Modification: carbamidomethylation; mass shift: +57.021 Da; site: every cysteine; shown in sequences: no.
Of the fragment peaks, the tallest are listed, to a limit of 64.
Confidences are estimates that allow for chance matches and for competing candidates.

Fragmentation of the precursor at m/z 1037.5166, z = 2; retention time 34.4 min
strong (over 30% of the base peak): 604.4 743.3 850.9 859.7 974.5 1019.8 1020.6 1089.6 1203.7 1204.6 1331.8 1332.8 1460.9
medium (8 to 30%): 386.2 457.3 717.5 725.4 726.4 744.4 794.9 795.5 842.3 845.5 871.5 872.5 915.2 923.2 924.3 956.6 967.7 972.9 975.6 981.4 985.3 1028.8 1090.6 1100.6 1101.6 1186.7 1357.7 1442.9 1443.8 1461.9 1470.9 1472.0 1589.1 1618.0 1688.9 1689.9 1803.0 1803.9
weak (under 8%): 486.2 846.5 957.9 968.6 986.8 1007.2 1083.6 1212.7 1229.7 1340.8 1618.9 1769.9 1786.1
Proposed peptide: LNEEKEKNDEQLFANPR
Estimated confidence: firm
Calculated monoisotopic mass: 2073.0127 Da; Precursor error: +2.9 ppm; Bond coverage: 14 of 16; Protein's organism: Staphylococcus aureus; Order taken from the database: L1-N2, P16-R17
Interpreted peaks: 1203.7 is y10, 974.5 is y8, 1460.9 is y12, 1331.8 is y11, 1204.6 is y10 13C, 1089.6 is y9, 1332.8 is y11 13C, 743.3 is b6, 859.7 is y14^2, 604.4 is y5, 1100.6 is b9, 845.5 is y7, 725.4 is b6-18, 915.2 is y15-18^2, 717.5 is y6, 924.3 is y15^2, 871.5 is b7, 1803.9 is b15 13C, 1028.8 is precursor-18^2, 1090.6 is y9 13C, 975.6 is y8 13C, 1101.6 is b9 13C, 1803.0 is b15, 1461.9 is y12 13C, 457.3 is y4, 1618.0 is b13, 1688.9 is b14, 386.2 is y3, 744.4 is b6 13C, 1689.9 is b14 13C, 794.9 is y13^2, 956.6 is y8-18, 1357.7 is b11, 872.5 is b7 13C, 1229.7 is b10, 846.5 is y7 13C, 1083.6 is b9-17, 486.2 is b4, 1618.9 is b13 13C, 1340.8 is b11-17, 1212.7 is b10-17

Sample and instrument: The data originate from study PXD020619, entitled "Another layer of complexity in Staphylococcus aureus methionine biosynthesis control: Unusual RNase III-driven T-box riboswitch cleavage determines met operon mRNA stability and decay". Sampled organism(s): Staphylococcus aureus subsp. aureus str. Newman. Sample details: strain: Newman; material: cells; medium: chemically defined medium without methionine; treatment: methionine addition after methionine deprivation; dose: 10 mM methionine; time: 60 min after methionine addition; method: Orbitrap Elite, label-free. The enzyme used for digestion was trypsin. Fragmentation used: CID. Low-resolution MS/MS; allow 0.5 m/z on fragment masses.